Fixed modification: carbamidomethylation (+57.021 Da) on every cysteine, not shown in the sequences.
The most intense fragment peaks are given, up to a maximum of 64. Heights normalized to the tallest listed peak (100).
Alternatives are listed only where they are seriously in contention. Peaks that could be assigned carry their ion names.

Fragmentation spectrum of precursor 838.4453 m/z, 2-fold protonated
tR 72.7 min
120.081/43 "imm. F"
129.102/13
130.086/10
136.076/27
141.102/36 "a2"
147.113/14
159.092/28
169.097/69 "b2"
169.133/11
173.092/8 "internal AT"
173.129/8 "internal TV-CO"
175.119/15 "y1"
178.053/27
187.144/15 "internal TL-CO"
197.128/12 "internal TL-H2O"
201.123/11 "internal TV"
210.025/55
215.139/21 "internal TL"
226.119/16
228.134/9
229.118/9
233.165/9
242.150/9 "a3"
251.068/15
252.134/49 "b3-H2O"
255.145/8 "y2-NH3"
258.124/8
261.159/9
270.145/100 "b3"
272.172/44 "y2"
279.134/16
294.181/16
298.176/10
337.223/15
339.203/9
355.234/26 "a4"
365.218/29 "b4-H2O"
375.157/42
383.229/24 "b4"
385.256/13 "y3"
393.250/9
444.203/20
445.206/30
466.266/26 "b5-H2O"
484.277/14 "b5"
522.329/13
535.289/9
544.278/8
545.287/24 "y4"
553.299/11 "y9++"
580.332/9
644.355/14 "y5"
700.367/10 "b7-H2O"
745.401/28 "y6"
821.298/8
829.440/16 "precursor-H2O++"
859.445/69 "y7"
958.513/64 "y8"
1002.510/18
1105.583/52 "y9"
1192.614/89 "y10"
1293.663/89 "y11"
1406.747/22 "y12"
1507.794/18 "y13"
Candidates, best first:
1. PATLTSFVNTVCLPR (prob. 99%)
Mods: only the fixed ones
Formula: C74H122N20O22S
Error: -0.2 ppm
Bonds covered: 13 of 14
Source protein: Peptidase S1 domain-containing protein (PLOB_00016571, A0ABN8MUU0)
Residues: 163-177
Order not shown by the fragments: P1-A2

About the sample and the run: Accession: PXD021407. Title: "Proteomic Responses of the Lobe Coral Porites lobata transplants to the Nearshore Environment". The biological material was derived from Porites lobata. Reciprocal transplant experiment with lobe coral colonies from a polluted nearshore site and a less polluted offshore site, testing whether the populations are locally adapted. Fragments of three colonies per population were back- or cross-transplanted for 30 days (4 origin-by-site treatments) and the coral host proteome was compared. Recorded for this sample: material: coral fragment; extract: host S9 post-mitochondrial protein fraction, tryptic digest. enzyme=trypsin. MS/MS on Q Exactive, fragmentation by HCD.